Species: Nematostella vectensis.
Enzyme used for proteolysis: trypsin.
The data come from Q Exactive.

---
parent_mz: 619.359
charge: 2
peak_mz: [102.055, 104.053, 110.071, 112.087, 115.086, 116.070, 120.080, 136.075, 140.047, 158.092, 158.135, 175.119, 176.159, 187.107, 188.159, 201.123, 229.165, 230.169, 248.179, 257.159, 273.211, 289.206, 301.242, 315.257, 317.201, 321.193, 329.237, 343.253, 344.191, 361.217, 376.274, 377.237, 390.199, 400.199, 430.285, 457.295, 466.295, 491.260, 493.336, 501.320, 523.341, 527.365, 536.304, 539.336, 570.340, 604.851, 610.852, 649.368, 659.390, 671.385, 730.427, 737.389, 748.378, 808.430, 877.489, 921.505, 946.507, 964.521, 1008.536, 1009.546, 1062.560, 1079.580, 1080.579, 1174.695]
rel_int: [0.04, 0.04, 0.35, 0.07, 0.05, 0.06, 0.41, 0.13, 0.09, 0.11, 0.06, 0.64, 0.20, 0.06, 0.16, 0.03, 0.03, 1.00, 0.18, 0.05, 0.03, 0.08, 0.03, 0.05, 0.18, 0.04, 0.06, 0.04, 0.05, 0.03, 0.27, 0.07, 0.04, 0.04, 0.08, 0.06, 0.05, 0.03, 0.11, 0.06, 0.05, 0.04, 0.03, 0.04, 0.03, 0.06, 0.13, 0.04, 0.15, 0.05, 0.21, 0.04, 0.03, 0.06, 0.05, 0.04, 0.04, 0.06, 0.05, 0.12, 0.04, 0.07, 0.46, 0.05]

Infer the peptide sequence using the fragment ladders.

The neutral mass calculated from the precursor m/z 619.359 and charge 2+ is 1236.703 Da.

y series, read from the C-terminus, starting from water plus a proton (19.018):
y1 175.119: +156.101 = R
y 361.217: +186.098 = a gap that fits W, or S + V (order open)
y 737.389: +376.172 = residues not identified by this step
y 808.430: +71.041 = A
y 921.505: +113.075 = L/I
Between the last y ion and the whole peptide (MH+): 316.21 = S with the terminal +229.16

b ions: N-terminus first, starting mass one proton (1.007):
b1 317.201: +316.194 = S with the terminal +229.16
b2 430.285: +113.084 = L/I
b3 501.320: +71.035 = A
b5 659.390: +158.070 = a gap that fits A + S, or G + T (order open)
b6 730.427: +71.037 = A
b7 877.489: +147.062 = F
b8 964.521: +87.032 = S
MH+ minus water minus the last b ion: 255.18 = a gap that fits R + V (order open)

Given the precursor mass, the b ion at 964.521 and the y ion at 175.119 break bonds that are 99.08 apart: V

These singly charged ions give only part of the sequence: (tmt)-SLA[158.070]AFSVR. Mass does not tell L from I, so L stands for either.

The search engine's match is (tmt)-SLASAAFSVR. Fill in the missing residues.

SA accounts for the 158.070 gap (calc. 158.069).
The whole peptide comes to 1236.703 Da, against 1236.703 measured.

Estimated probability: 0.99
Identified fragments:
- 112.087: immonium R-NH3
- 120.080: immonium F
- 158.092: y1-NH3
- 175.119: y1
- 230.169: whole tag
- 257.159: y2-NH3
- 289.206: a1
- 317.201: b1
- 344.191: y3-NH3
- 361.217: y3
- 430.285: b2
- 491.260: y4-NH3
- 501.320: b3
- 570.340: b4-H2O
- 659.390: b5
- 730.427: b6
- 737.389: y7
- 808.430: y8
- 877.489: b7
- 921.505: y9
- 946.507: b8-H2O
- 964.521: b8